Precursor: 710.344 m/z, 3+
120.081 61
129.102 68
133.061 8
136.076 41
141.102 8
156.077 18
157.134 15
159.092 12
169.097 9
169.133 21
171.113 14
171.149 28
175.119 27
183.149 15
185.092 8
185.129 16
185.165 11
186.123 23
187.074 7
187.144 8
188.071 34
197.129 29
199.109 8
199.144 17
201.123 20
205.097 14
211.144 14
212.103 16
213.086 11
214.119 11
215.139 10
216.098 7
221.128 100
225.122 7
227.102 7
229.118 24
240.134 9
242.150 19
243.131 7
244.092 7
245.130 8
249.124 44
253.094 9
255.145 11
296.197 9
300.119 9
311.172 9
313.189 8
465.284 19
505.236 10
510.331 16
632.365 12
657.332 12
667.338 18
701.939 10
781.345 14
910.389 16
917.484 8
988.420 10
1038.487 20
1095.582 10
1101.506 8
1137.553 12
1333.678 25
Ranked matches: {"TFVETSMPVVKEFESQDR": "strong"}
Molecular formula: C93H145N23O32S | Backbone bonds with an ion: 8 of 17 | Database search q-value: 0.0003 | Observed mass: 2128.010 Da | Order taken from the database: T1-F2, V3-M7, P8-V9, F13-E14, S15-D17
Assignments: 120.08 is imm F | 175.12 is y1 | 221.13 is a2 | 249.12 is b2 | 296.20 is internal PVV | 505.24 is y4 | 667.34 is y11(2+) | 781.35 is y6 | 910.39 is y7 | 1038.49 is y8 | 1137.55 is y9 | 1333.68 is y11

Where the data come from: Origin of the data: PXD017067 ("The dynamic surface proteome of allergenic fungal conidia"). The sample: organism: Alternaria alternata; material: resting conidia. Peptides were generated by digestion with trypsin. The instrument was Q Exactive.